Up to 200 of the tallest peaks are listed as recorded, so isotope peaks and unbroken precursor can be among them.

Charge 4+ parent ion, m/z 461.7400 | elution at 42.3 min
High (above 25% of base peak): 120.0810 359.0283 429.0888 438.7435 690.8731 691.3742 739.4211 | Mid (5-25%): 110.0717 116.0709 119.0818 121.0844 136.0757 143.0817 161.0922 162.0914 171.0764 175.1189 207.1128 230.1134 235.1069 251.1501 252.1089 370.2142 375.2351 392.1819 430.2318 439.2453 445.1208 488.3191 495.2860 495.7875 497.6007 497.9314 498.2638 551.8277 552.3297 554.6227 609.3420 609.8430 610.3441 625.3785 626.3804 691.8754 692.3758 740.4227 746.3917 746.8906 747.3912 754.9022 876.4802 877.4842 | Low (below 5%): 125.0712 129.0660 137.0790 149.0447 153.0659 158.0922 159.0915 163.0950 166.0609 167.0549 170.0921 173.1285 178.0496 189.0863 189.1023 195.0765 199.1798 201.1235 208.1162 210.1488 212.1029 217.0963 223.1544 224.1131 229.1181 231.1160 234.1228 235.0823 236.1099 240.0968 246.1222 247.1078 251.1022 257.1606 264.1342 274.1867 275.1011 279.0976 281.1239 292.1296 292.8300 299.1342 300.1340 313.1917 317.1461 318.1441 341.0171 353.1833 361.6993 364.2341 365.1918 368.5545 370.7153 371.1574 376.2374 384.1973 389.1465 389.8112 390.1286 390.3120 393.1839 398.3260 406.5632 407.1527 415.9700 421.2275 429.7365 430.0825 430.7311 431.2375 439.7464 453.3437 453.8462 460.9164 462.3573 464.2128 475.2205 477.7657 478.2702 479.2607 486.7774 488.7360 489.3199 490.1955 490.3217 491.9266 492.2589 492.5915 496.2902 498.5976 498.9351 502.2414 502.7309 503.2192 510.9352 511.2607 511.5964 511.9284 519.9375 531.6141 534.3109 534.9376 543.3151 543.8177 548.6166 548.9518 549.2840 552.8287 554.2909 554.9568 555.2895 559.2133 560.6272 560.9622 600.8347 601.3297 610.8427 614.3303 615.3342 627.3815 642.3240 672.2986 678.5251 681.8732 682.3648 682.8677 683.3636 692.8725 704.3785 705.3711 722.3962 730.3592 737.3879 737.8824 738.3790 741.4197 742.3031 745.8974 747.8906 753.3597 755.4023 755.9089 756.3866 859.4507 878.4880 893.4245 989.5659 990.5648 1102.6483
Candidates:
#1 FSTQYDLLHNHLTVR (99%)
Mods: none
Molecular formula: C83H126N24O24
Calculated mass: 1842.9377 Da
Error: -3.7 ppm
Explained intensity: 72%
Protein match: Synaptotagmin-17 (SYT17, Q9BSW7)
Marked peaks: 110.0717 imm. H, 120.0810 imm. F, 121.0844 imm. F M+1, 136.0757 imm. Y, 137.0790 imm. Y M+1, 158.0922 y1-NH3, 161.0922 int. ST-CO, 171.0764 int. ST-H2O, 173.1285 int. TV-CO, 175.1189 y1, 189.0863 int. ST, 201.1235 int. TV, 207.1128 a2, 208.1162 a2 M+1, 212.1029 int. TQ-H2O, 217.0963 b2-H2O, 223.1544 int. LH-CO, 224.1131 int. HN-CO, 229.1181 int. DL, 230.1134 int. TQ, 231.1160 int. TQ M+1, 235.1069 b2, 236.1099 b2 M+1, 251.1022 int. YD-CO, 251.1501 int. LH, 252.1089 int. HN, 257.1606 y2-NH3, 264.1342 int. QY-CO, 274.1867 y2, 279.0976 int. YD, 292.1296 int. QY, 292.8300 y7^3, 299.1342 int. STQ-H2O, 313.1917 y5^2, 317.1461 int. STQ, 318.1441 b3-H2O, 361.6993 y6-NH3^2, 364.2341 int. LLH, 365.1918 int. LHN, 370.2142 y6^2, 370.7153 y6^2 M+1, 375.2351 y3, 376.2374 y3 M+1, 392.1819 int. YDL, 393.1839 int. YDL M+1, 406.5632 y10^3, 429.7365 y7-H2O^2, 430.2318 y7-NH3^2, 430.7311 y7-NH3^2 M+1, 438.7435 y7^2, 439.2453 y7^2 M+1, 439.7464 y7^2 M+2, 464.2128 b4, 479.2607 int. DLLH, 486.7774 y8-NH3^2, 488.3191 y4, 489.3199 y4 M+1, 490.3217 y4 M+2, 495.2860 y8^2, 495.7875 y8^2 M+1, 496.2902 y8^2 M+2, 543.3151 y9-NH3^2, 543.8177 y9-NH3^2 M+1, 551.8277 y9^2, 552.3297 y9^2 M+1, 552.8287 y9^2 M+2, 609.3420 y10^2, 609.8430 y10^2 M+1, 610.3441 y10^2 M+2, 610.8427 y10^2 M+3, 625.3785 y5, 626.3804 y5 M+1, 627.3815 y5 M+2, 681.8732 y11-H2O^2, 682.3648 y11-NH3^2, 682.8677 y11-NH3^2 M+1, 683.3636 y11-NH3^2 M+2, 690.8731 y11^2, 691.3742 y11^2 M+1, 691.8754 y11^2 M+2, 692.3758 y11^2 M+3, 722.3962 y6-NH3, 739.4211 y6, 740.4227 y6 M+1, 741.4197 y6 M+2, 742.3031 b6, 745.8974 y12-H2O^2, 746.3917 y12-NH3^2, 746.8906 y12-NH3^2 M+1, 747.3912 y12-NH3^2 M+2, 747.8906 y12-NH3^2 M+3, 754.9022 y12^2, 755.4023 y12^2 M+1, 755.9089 y12^2 M+2, 859.4507 y7-NH3, 876.4802 y7, 877.4842 y7 M+1, 878.4880 y7 M+2, 989.5659 y8, 990.5648 y8 M+1, 1102.6483 y9

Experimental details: The sample was prepared from Homo sapiens. Fragmentation method: HCD.